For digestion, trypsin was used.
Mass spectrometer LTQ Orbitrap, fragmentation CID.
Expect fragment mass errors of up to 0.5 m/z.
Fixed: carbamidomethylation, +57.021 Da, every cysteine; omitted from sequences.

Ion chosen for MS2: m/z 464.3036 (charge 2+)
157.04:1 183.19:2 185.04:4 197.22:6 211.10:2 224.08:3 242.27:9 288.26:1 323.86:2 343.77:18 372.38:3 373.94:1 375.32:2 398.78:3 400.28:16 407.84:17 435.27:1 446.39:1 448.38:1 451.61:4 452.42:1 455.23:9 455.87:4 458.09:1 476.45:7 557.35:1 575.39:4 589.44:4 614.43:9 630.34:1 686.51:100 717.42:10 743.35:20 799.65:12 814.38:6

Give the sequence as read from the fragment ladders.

Precursor m/z = 464.3036, charge = 2+, neutral mass = 926.593 Da.

From the C-terminus, the y series, with water plus one proton (19.018) as its origin:
y? 375.32: +356.30 = a gap (residues unknown)
y? 476.45: +101.13 = T
y? 589.44: +112.99 = L/I
y? 686.51: +97.07 = P
y? 799.65: +113.14 = L/I
Subtracting the last y ion from MH+: 127.95 = K/Q

The steps fix (K/Q)LPLT{356.30}, where a mass stands for residues that they leave open. Mass does not tell L from I, so L stands for either.

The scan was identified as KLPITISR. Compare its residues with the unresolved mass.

Gap 356.30 -> ISR (356.217)
Whole peptide: calculated 926.591 Da, measured 926.593.

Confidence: almost certain
Peak annotations:
375.32: y3
476.45: y4
589.44: y5
686.51: y6
343.77: y6^2
799.65: y7
400.28: y7^2
242.27: b2
455.23: precursor-H2O^2